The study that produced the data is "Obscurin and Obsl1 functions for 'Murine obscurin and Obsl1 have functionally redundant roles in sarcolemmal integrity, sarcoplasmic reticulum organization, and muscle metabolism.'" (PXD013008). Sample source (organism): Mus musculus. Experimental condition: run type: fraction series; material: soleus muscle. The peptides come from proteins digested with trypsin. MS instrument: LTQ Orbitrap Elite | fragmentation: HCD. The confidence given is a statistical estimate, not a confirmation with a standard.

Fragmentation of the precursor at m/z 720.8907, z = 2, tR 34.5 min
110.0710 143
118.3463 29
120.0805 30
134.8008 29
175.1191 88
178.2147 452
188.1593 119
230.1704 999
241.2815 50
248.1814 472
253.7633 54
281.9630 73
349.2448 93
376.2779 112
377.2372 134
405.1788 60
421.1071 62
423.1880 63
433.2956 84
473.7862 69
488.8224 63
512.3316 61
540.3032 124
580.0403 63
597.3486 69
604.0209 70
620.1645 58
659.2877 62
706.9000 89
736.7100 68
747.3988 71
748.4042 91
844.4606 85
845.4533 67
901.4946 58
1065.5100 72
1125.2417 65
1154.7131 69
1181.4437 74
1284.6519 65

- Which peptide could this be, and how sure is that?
  [TMT6plex]-FYGPPGC[Carbamidomethyl]GK[TMT6plex], probability 99%

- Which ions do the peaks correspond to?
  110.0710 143 unknown
118.3463 29 unknown
120.0805 30 immonium F
134.8008 29 unknown
175.1191 88 unknown
178.2147 452 unknown
188.1593 119 unknown
230.1704 999 intact tag
241.2815 50 unknown
248.1814 472 unknown
253.7633 54 unknown
281.9630 73 unknown
349.2448 93 a1+
376.2779 112 y1+
377.2372 134 b1+
405.1788 60 unknown
421.1071 62 unknown
423.1880 63 unknown
433.2956 84 y2+
473.7862 69 unknown
488.8224 63 unknown
512.3316 61 unknown
540.3032 124 b2+
580.0403 63 unknown
597.3486 69 unknown
604.0209 70 unknown
620.1645 58 unknown
659.2877 62 unknown
706.9000 89 unknown
736.7100 68 unknown
747.3988 71 y5+
748.4042 91 unknown
844.4606 85 y6+
845.4533 67 unknown
901.4946 58 unknown
1065.5100 72 b8+
1125.2417 65 unknown
1154.7131 69 unknown
1181.4437 74 unknown
1284.6519 65 unknown

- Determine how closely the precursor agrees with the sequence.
  The m/z calculates to 720.8891, so the error is +2.2 ppm.

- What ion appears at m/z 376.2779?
  m/z 376.2779 is identified as y1+, representing the last residue (K), charge 1+.

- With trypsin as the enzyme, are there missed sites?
  Zero missed sites.